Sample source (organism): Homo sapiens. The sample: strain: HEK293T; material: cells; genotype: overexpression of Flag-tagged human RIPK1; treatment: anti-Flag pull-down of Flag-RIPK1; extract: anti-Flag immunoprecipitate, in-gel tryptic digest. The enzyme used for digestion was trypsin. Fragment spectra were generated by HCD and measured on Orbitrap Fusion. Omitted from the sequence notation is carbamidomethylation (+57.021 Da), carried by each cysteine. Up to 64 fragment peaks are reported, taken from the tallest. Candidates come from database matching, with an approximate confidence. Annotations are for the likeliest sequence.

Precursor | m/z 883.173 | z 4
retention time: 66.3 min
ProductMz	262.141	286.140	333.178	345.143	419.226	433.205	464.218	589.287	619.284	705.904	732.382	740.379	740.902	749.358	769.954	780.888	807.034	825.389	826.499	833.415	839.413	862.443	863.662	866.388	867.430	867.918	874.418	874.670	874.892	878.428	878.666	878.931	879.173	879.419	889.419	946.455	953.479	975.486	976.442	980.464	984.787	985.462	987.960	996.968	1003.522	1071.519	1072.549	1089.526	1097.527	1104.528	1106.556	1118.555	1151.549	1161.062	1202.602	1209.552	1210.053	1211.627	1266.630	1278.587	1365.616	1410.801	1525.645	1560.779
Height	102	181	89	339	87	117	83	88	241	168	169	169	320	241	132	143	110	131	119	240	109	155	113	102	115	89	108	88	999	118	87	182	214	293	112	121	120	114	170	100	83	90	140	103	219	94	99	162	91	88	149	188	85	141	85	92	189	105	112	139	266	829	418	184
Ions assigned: 262.141 (y2) | 286.140 (b3) | 333.178 (y3) | 433.205 (b4) | 464.218 (y4) | 878.666 (prec-H2O⁴⁺) | 953.479 (y8) | 976.442 (b9) | 1071.519 (b10-H2O) | 1089.526 (b10) | 1202.602 (b11)
Best hit: GIDFKEDGNILGH[+15.9949]KLEYNYNSH[+15.9949]NVYIMADK
Certainty: 15%
Other contenders: GIDFKEDGNILGHKLEYNYNSH[+15.9949]NVYIM[+15.9949]ADK - 10%